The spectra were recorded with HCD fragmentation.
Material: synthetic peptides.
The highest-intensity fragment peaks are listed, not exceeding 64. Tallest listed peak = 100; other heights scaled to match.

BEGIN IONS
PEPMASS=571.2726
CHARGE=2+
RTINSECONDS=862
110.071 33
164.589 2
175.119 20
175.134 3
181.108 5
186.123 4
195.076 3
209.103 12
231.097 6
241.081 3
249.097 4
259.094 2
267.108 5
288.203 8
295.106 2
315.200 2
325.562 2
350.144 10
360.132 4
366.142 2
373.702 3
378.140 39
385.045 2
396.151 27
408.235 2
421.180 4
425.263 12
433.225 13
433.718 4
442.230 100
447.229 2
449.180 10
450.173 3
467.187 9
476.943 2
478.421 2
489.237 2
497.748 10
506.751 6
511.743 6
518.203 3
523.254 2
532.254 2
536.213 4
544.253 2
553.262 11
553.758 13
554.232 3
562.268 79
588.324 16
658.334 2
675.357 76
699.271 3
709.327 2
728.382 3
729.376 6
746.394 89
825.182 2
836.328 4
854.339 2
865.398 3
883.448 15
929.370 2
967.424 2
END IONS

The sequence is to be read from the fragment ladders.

Precursor record: m/z 571.2726 | charge 2+ | neutral mass 1140.531 Da.

y ions read from the C-terminal end; the starting point is water plus a proton (19.018):
y1 175.119: +156.101 = R
y2 288.203: +113.084 = L/I
y3 425.263: +137.060 = H
y4 588.324: +163.061 = Y
y5 675.357: +87.033 = S
y6 746.394: +71.037 = A
y7 883.448: +137.054 = H
Final y -> MH+: 258.09 = possibly E + E

b series, reading in from the N-terminus, initial value a proton (1.007):
b2 259.094: +258.087 = possibly E + E
b3 396.151: +137.057 = H
b4 467.187: +71.036 = A
b? 854.339: +387.152 = a stretch of undetermined residues
b? 967.424: +113.085 = L/I
Gap from the last b ion to MH+ - H2O: 156.10 = R

From these steps alone: {258.087}HASYHLR. L stands for leucine or isoleucine, which have the same mass.

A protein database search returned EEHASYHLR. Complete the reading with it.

258.087: EE, 258.085 by calculation
Total: 1140.531 Da calculated, 1140.531 Da from the precursor.

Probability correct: 99%
Peak identities:
mz,ion
442.23,y7++
746.39,y6+
562.27,prec-H2O++
675.36,y5+
378.14,b3-H2O+
110.07,imm H
396.15,b3+
175.12,y1+
588.32,y4+
883.45,y7+
433.23,y7-H2O++
425.26,y3+
209.10,internal-HA
350.14,b6-H2O++
497.75,y8-H2O++
449.18,b4-H2O+
467.19,b4+
288.20,y2+
506.75,y8++
231.10,a2+
729.38,y6-NH3+
181.11,internal-HA-CO
267.11,internal-EH
249.10,internal-EH-H2O
433.72,y7-NH3++
536.21,b5-H2O+
836.33,b7-H2O+
241.08,b2-H2O+
728.38,y6-H2O+
699.27,b6-H2O+
373.70,y6++
658.33,y5-NH3+
854.34,b7+
259.09,b2+
967.42,b8+
408.24,y3-NH3+